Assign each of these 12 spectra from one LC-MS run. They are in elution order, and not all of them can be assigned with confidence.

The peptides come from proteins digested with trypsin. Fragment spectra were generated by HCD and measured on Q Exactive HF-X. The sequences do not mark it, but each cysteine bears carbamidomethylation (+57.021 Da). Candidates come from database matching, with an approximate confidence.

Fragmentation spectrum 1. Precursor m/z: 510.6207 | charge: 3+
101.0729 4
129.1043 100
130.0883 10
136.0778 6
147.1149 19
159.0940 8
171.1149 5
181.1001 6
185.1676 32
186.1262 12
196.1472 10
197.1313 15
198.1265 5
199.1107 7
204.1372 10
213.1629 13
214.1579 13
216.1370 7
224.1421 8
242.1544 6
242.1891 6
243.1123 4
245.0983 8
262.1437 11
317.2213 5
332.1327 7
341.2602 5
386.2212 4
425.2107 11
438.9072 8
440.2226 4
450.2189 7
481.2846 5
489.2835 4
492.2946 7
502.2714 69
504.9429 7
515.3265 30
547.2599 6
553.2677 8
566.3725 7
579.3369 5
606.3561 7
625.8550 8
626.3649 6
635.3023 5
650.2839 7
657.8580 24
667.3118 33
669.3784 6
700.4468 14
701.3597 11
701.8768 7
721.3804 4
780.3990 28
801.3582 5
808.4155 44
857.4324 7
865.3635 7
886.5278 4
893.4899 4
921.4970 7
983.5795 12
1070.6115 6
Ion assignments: 147.11: y(1) +K, 204.14: y(2) +G, 317.22: y(3) +L, 515.33: y(5) +PT, 700.45: y(7) +GK, 886.53: y(8) +W, 983.58: y(9) +P, 492.29: y(9)^2, 1070.61: y(10) +S, 657.86: y(12)^2 +PM(ox), 438.91: y(12)^3, 216.14: b(2) +KS, 547.26: b(5) +PM(ox)S, 129.10: y(1)-18, 130.09: y(1)-17, 186.13: y(2)-18, 625.86: y(12)-64^2, 198.13: b(2)-18, 199.11: b(2)-17, 489.28: precursor-64^3, 504.94: precursor-17^3, 332.13: SPM(ox) internal, 159.09: immonium W
Candidate: KSPM(ox)SPWGKPTLGK (high, 90%)
Formula: C69H112N18O19S
Share of listed intensity explained: 41%
Residues the ladder does not order: K1-S2, P3-M4, G8-K9, P10-T11
Probable second peptide in the scan: QLINQYDK [z=2] - 242.15: b(2), 262.14: y(2), 425.21: y(3), 553.27: y(4), 667.31: y(5), 780.40: y(6), 893.49: y(7)

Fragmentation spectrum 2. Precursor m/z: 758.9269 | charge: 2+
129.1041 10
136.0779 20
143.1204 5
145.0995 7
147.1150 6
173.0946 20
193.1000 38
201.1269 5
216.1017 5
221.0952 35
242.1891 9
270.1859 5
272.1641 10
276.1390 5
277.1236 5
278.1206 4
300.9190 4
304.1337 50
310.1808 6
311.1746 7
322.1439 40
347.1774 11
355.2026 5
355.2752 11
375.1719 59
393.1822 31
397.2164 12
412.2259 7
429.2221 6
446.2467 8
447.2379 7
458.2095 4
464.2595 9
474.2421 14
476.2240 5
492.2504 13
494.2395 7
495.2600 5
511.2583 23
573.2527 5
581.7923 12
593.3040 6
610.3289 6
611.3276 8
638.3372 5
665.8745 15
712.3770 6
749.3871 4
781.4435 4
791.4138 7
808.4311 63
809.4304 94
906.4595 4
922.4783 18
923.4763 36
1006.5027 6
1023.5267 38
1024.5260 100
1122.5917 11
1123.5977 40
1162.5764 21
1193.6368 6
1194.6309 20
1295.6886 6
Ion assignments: 1162.58: y(11), 581.79: y(11)^2, 638.34: y(12)^2 +I, 242.19: b(2) +LK, 355.28: b(3) +I
Candidate: LKIPAGTQNGTNFR (low, 60%)
Probable second peptide in the scan: GYTAVTNPTVNSYK [z=2] - 147.12: y(1), 221.10: b(2), 310.18: y(2), 322.14: b(3), 393.18: b(4), 397.22: y(3), 492.25: b(5), 511.26: y(4), 593.30: b(6), 610.33: y(5), 808.43: y(7), 922.48: y(8), 1023.53: y(9), 1122.59: y(10), 1193.64: y(11)

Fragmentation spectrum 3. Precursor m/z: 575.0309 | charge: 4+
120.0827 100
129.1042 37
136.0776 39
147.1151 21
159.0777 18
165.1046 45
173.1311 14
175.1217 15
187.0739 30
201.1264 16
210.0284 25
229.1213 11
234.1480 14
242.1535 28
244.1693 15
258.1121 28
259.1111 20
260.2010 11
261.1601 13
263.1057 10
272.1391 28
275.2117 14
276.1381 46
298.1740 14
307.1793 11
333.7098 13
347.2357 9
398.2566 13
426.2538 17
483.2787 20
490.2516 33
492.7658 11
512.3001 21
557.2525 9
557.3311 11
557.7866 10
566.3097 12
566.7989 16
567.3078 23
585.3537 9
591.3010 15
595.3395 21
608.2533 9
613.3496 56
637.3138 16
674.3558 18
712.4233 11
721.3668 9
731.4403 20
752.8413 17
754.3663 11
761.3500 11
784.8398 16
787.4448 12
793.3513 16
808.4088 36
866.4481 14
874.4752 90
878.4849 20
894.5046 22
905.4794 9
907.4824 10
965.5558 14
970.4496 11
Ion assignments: 147.12: y(1) +K, 608.25: y(10)^2, 793.35: y(13)^2 +QEL, 398.26: b(4), 512.30: b(5) +N, 613.35: b(6) +T, 307.18: b(6)^2, 712.42: b(7) +V, 129.10: y(1)-18, 761.35: y(13)-64^2, 784.84: y(13)-17^2, 595.34: b(6)-18, 298.17: b(6)-18^2, 585.35: a(6)
Candidate: RAGINTVQELADKSEEDM(ox)M(ox)K (high, 90%)
Formula: C92H157N27O37S2
Share of listed intensity explained: 20%
Residues the ladder does not order: R1-I4, Q8-L10, A11-M19
Probable second peptide in the scan: THNQGVFDAYTPAM(ox)R [z=3] - 175.12: y(1), 490.25: y(4), 591.30: y(5), 637.31: b(6), 754.37: y(6), 970.45: b(9)

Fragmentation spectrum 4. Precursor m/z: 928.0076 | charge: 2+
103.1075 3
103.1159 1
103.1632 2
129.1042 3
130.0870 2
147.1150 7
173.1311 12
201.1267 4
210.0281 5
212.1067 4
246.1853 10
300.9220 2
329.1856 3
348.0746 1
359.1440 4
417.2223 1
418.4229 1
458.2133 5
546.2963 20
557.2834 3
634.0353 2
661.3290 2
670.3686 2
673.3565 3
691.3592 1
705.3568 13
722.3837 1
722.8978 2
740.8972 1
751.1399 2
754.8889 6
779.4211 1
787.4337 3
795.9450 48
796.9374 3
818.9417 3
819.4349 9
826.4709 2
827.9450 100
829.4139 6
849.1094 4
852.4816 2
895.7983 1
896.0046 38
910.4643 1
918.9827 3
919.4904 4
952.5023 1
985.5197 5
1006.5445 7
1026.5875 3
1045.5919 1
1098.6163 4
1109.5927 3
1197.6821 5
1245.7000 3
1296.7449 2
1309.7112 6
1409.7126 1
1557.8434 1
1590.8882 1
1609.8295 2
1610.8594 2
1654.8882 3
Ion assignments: 147.12: y(1) +K, 246.19: y(2) +V, 546.30: y(5) +GNE, 661.33: y(6) +D, 829.41: y(8) +PA, 985.52: y(9) +R, 1098.62: y(10) +I, 1197.68: y(11) +V, 1296.74: y(12) +V, 1557.84: y(14) +NM(ox), 779.42: y(14)^2, 1654.89: y(15) +P, 827.95: y(15)^2, 201.13: b(2) +SI, 1026.59: b(9), 1309.71: b(12) +PAD, 740.90: b(14)^2 +GN, 1609.83: b(15) +E, 129.10: y(1)-18, 130.09: y(1)-17, 1590.89: y(15)-64, 795.95: y(15)-64^2, 818.94: y(15)-18^2, 819.43: y(15)-17^2, 852.48: b(8)-18, 173.13: a(2), 896.00: precursor-64^2, 919.49: precursor-17^2, 212.11: PN internal, 359.14: PNM(ox) internal, 458.21: PNM(ox)V internal, 557.28: PNM(ox)VV internal, 670.37: PNM(ox)VVI internal
Candidate: SIPNM(ox)VVIRPADGNEVK (very high, 99%)
Formula: C79H135N23O26S
Share of listed intensity explained: 79%
Residues the ladder does not order: S1-I2, N4-M5, P10-A11, G13-N14

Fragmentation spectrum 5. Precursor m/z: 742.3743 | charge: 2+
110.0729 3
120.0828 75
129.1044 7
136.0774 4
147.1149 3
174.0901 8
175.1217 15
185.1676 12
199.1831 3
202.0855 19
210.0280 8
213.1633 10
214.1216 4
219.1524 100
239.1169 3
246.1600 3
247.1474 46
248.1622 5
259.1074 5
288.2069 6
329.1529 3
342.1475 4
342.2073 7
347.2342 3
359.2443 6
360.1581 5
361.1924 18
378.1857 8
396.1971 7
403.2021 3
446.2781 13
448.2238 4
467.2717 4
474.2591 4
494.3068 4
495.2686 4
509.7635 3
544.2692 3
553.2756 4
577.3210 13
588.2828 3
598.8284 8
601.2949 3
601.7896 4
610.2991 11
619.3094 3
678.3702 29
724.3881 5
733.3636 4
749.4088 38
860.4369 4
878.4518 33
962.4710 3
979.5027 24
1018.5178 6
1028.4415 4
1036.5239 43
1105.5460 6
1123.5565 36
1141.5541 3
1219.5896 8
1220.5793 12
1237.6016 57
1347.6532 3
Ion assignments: 175.12: y(1) +R, 288.21: y(2) +L, 359.24: y(3) +A, 446.28: y(4) +S, 577.32: y(5) +M, 678.37: y(6) +T, 749.41: y(7) +A, 878.45: y(8) +E, 979.50: y(9) +T, 1036.52: y(10) +G, 1123.56: y(11) +S, 1237.60: y(12) +N, 619.31: y(12)^2, 247.15: b(2) +FV, 361.19: b(3) +N, 448.22: b(4) +S, 860.44: y(8)-18, 962.47: y(9)-17, 1018.52: y(10)-18, 509.76: y(10)-18^2, 1105.55: y(11)-18, 553.28: y(11)-18^2, 1219.59: y(12)-18, 1220.58: y(12)-17, 610.30: y(12)-18^2, 588.28: b(6)-18, 219.15: a(2), 733.36: precursor-18^2, 174.09: NS-28 internal, 202.09: NS internal, 214.12: VN internal, 259.11: NSG internal, 360.16: NSGT internal, 120.08: immonium F
Candidate: FVNSGTEATMSALR (very high, 99%)
Formula: C62H102N18O22S
Share of listed intensity explained: 82%
Residues the ladder does not order: F1-V2

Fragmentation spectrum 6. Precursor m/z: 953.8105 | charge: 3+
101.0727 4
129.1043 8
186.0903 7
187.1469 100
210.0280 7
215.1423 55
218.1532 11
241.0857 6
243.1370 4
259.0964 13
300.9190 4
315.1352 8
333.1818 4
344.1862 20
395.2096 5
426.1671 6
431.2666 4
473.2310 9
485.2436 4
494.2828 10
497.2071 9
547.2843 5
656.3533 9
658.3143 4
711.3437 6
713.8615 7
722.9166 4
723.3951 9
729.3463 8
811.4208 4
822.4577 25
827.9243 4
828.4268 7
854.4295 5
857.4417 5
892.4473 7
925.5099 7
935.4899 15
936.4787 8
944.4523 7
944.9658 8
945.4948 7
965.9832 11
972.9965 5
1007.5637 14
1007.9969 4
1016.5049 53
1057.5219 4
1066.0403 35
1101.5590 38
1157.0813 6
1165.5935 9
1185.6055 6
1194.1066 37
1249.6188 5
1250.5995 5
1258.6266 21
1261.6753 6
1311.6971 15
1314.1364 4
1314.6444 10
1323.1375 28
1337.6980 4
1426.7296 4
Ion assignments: 218.15: y(2) +KA, 333.18: y(3) +D, 1311.70: y(13), 656.35: y(13)^2, 1426.73: y(14) +D, 713.86: y(14)^2, 827.92: y(16)^2 +VE, 892.45: y(17)^2 +E, 965.98: y(18)^2 +F, 1016.50: y(19)^2 +T, 1066.04: y(20)^2 +V, 1101.56: y(21)^2 +A, 1165.59: y(22)^2 +Q, 1194.11: y(23)^2 +G, 1258.63: y(24)^2 +E, 1323.14: y(25)^2 +E, 215.14: b(2) +TL, 344.19: b(3) +E, 473.23: b(4) +E, 658.31: b(6) +GQ, 729.35: b(7) +A, 828.43: b(8) +V, 1008.00: y(19)-17^2, 1057.52: y(20)-17^2, 1157.08: y(22)-17^2, 1249.62: y(24)-18^2, 1314.14: y(25)-18^2, 1314.64: y(25)-17^2, 711.34: b(7)-18, 187.15: a(2), 186.09: GQ internal, 241.09: EE-18 internal, 243.14: LE internal, 259.10: EE internal, 315.14: EGQ internal, 101.07: immonium Q
Candidate: TLEEGQAVTFEVEDGQRGPQAANVDKA (very high, 99%)
Formula: C120H191N35O46
Share of listed intensity explained: 74%
Residues the ladder does not order: T1-L2, V12-E13, G15-V24, K26-A27

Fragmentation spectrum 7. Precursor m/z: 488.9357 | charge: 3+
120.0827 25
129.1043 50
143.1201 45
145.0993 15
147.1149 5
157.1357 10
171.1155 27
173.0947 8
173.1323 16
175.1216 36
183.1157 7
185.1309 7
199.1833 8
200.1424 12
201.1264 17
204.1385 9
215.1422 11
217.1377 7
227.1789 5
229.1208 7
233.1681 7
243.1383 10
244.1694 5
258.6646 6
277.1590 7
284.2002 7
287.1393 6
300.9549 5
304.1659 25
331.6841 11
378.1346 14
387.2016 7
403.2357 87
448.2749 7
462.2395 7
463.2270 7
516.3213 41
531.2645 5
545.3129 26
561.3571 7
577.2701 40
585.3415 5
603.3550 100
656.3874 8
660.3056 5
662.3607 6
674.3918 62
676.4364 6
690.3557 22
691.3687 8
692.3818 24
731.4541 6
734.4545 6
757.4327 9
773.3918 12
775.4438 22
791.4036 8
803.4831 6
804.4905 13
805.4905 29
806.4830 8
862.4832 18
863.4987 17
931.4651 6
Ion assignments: 175.12: y(1) +R, 304.17: y(2) +E, 403.24: y(3) +V, 516.32: y(4) +L, 258.66: y(4)^2, 603.36: y(5) +S, 674.39: y(6) +A, 775.44: y(7) +T, 200.14: b(2) +AK, 462.24: b(4) +FD, 577.27: b(5) +D, 690.36: b(6) +I, 791.40: b(7) +T, 287.14: y(2)-17, 585.34: y(5)-18, 656.39: y(6)-18, 757.43: y(7)-18, 183.12: b(2)-17, 773.39: b(7)-18, 387.20: b(7)-18^2, 931.47: b(9)-18, 662.36: a(6), 145.10: TA-28 internal, 173.09: TA internal, 173.13: SL-28 internal, 201.13: SL internal, 215.14: IT internal, 229.12: DI internal, 378.13: FDD internal, 120.08: immonium F
Candidate: AKFDDITASLVER (very high, 99%)
Formula: C64H105N17O22
Share of listed intensity explained: 60%
Residues the ladder does not order: A1-K2, F3-D4

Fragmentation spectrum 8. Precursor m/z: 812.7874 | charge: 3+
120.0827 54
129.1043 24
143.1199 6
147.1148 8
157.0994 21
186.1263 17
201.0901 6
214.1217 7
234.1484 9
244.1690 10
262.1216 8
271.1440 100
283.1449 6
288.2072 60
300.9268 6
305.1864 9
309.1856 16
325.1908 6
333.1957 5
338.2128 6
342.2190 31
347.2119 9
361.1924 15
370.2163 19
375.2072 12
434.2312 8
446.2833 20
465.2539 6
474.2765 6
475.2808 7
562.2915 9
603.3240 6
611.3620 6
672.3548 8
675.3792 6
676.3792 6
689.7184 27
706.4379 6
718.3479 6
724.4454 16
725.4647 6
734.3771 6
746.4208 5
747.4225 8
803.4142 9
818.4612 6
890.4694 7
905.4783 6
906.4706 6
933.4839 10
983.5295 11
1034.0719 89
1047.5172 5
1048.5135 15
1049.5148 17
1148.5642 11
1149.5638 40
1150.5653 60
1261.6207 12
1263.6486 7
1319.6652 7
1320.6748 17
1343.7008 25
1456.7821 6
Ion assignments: 288.21: y(2) +IR, 603.32: y(5) +AED, 718.35: y(6) +D, 1343.70: y(12), 672.35: y(12)^2, 1456.78: y(13) +L, 1034.07: y(19)^2, 157.10: b(2) +GV, 271.14: b(3) +N, 370.22: b(4) +V, 129.10: a(2), 342.22: a(4), 283.14: PNA internal, 611.36: PNASIK internal
Candidate: GVNVPNASIKLPGITEKDAEDIR (high, 90%)
Formula: C105H178N30O36
Share of listed intensity explained: 41%
Residues the ladder does not order: G1-V2, P5-K10, P12-K17, A19-D21, I22-R23
Probable second peptide in the scan: VGFGITDDAAIQEASK [z=2] - 147.11: y(1), 234.15: y(2), 305.19: y(3), 361.19: b(4), 434.23: y(4), 474.28: b(5), 562.29: y(5), 675.38: y(6), 1047.52: y(10), 1148.56: y(11)

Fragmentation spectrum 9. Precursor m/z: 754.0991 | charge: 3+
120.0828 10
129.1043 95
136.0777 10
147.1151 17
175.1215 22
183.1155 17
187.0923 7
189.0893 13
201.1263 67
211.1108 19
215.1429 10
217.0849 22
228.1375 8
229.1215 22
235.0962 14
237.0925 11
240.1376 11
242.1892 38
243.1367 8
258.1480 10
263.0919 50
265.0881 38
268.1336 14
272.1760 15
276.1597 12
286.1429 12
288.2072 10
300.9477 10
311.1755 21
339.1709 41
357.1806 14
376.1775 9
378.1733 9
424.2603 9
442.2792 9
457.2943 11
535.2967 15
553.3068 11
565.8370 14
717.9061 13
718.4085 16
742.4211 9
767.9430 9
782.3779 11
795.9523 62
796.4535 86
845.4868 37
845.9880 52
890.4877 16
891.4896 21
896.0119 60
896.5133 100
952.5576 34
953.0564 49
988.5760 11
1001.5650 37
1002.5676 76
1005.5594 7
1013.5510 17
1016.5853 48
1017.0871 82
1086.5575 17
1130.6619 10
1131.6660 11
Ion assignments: 175.12: y(1) +R, 457.29: y(4) +GPK, 717.91: y(12)^2, 795.95: y(14)^2 +GV, 845.49: y(15)^2 +V, 896.01: y(16)^2 +T, 952.56: y(17)^2 +L, 1016.59: y(19)^2 +GA, 229.12: b(2) +EV, 286.14: b(3) +G, 357.18: b(4) +A, 211.11: b(2)-18, 268.13: b(3)-18, 339.17: b(4)-18, 553.31: b(6)-18, 201.13: a(2), 258.15: a(3), 228.14: VGA internal, 378.17: TFE internal, 120.08: immonium F, 718.41: y(12)^2 iso1, 796.45: y(14)^2 iso1, 845.99: y(15)^2 iso1, 896.51: y(16)^2 iso1, 953.06: y(17)^2 iso1, 1017.09: y(19)^2 iso1
Candidate: EVGALTVGVVTRPFTFEGPKR (high, 90%)
Formula: C103H166N28O29
Share of listed intensity explained: 55%
Residues the ladder does not order: E1-V2, G8-V9, V10-E17, G18-K20

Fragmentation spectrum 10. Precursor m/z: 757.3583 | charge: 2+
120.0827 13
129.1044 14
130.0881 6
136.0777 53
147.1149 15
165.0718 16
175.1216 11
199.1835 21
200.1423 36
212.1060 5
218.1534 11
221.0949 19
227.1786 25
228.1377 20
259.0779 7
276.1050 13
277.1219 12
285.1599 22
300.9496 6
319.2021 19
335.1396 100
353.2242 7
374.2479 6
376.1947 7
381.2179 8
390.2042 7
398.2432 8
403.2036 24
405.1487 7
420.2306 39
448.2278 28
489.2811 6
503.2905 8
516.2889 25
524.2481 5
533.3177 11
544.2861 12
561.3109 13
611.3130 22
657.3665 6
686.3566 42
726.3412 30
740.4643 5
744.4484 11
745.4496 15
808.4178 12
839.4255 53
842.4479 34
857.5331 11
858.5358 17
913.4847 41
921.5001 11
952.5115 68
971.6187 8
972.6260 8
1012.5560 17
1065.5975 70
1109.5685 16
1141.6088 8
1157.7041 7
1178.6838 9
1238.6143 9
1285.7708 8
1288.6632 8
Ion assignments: 147.11: y(1) +K, 218.15: y(2) +A, 808.42: y(7), 921.50: y(8) +L, 1109.57: y(10) +GM, 1238.61: y(11) +E, 276.11: b(2) +M(ox)Q, 405.15: b(3) +E, 129.10: y(1)-18, 130.09: y(1)-17, 200.14: y(2)-18, 212.11: b(2)-64, 259.08: b(2)-17
Candidate: M(ox)QEGMLSLMQMAK (high, 90%)
Formula: C61H108N16O20S4
Share of listed intensity explained: 13%
Residues the ladder does not order: M1-Q2, G4-M5, S7-M11
Probable second peptide in the scan: YGNILLLDYETAK [z=2] - 221.09: b(2), 319.20: y(3), 335.14: b(3), 448.23: b(4), 561.31: b(5), 611.31: y(5), 726.34: y(6), 839.43: y(7), 952.51: y(8), 1065.60: y(9), 1178.68: y(10)

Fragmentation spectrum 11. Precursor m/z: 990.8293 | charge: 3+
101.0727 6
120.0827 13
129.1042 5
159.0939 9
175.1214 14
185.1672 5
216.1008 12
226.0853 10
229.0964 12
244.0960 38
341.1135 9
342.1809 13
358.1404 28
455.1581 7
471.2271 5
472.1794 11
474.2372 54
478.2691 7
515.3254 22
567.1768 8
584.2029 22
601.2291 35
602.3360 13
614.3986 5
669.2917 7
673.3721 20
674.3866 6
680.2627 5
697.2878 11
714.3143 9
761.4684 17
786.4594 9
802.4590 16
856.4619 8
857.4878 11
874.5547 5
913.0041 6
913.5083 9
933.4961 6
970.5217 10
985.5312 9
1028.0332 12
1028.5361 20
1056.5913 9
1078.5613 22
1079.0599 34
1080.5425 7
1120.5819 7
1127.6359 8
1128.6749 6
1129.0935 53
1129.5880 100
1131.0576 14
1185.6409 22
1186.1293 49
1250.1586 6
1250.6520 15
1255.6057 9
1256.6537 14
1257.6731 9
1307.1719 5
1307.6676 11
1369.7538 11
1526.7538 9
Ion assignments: 175.12: y(1) +R, 474.24: y(4) +PSD, 602.34: y(5) +K, 673.37: y(6) +A, 786.46: y(7) +I, 857.49: y(8) +A, 1056.59: y(10) +AQ, 1127.64: y(11) +A, 1369.75: y(13) +IE, 856.46: y(16)^2 +QDV, 913.00: y(17)^2 +I, 970.52: y(18)^2 +D, 1028.03: y(19)^2 +D, 1078.56: y(20)^2 +T, 1129.09: y(21)^2 +T, 1185.64: y(22)^2 +I, 1250.16: y(23)^2 +E, 1307.17: y(24)^2 +N, 244.10: b(2) +NE, 358.14: b(3) +N, 472.18: b(4) +N, 601.23: b(5) +E, 714.31: b(6) +I, 1120.58: y(21)-17^2, 226.09: b(2)-18, 341.11: b(3)-17, 455.16: b(4)-17, 584.20: b(5)-17, 697.29: b(6)-17, 216.10: a(2), 229.10: NN internal, 342.18: AAQA internal, 471.23: NNEI internal, 101.07: immonium Q, 913.51: y(17)^2 iso1, 1028.54: y(19)^2 iso1, 1079.06: y(20)^2 iso1, 1129.59: y(21)^2 iso1, 1250.65: y(23)^2 iso1, 1307.67: y(24)^2 iso1
Candidate: NENNEITTDDIQDVIEAAQAIAKPSDR (very high, 99%)
Formula: C122H200N36O50
Share of listed intensity explained: 73%
Residues the ladder does not order: N1-E2, Q12-V14, I15-E16, A18-Q19, P24-D26
Probable second peptide in the scan: IDKPDANPDNVMQALTEHGLVPESWGGDTIFVPISAK [z=4] - 515.33: y(5), 614.40: y(6), 761.47: y(7), 874.55: y(8)

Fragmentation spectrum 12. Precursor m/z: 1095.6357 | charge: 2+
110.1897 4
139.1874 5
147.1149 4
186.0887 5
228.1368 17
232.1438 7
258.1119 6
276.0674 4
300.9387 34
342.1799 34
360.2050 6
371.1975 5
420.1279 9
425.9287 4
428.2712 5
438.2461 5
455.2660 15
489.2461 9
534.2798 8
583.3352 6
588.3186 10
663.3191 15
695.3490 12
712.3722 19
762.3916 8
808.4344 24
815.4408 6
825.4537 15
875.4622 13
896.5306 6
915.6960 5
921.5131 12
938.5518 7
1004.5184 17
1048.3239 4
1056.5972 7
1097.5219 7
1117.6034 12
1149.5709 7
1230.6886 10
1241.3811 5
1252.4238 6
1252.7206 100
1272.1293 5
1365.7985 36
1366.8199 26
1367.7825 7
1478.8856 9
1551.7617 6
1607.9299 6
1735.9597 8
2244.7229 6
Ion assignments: 232.14: y(2) +GR, 360.21: y(3) +Q, 489.25: y(4) +E, 588.32: y(5) +V, 815.44: y(7) +QV, 1056.60: y(9) +LQ, 1252.72: y(11) +PV, 1365.80: y(12) +L, 1478.89: y(13) +I, 1607.93: y(14) +E, 1735.96: y(15) +Q, 228.14: b(2) +IN, 342.18: b(3) +N, 455.27: b(4) +I, 583.34: b(5) +Q, 712.37: b(6) +E, 825.45: b(7) +I, 938.55: b(8) +L, 438.25: b(4)-17, 695.35: b(6)-17, 808.43: b(7)-17, 921.51: b(8)-17, 186.09: QG internal, 258.11: QE internal, 371.20: IQE internal
Candidate: INNIQEILPVLQQVVEQGR (very high, 99%)
Formula: C96H164N28O30
Share of listed intensity explained: 61%
Residues the ladder does not order: I1-N2, P9-V10, L11-Q12, Q13-V14, G18-R19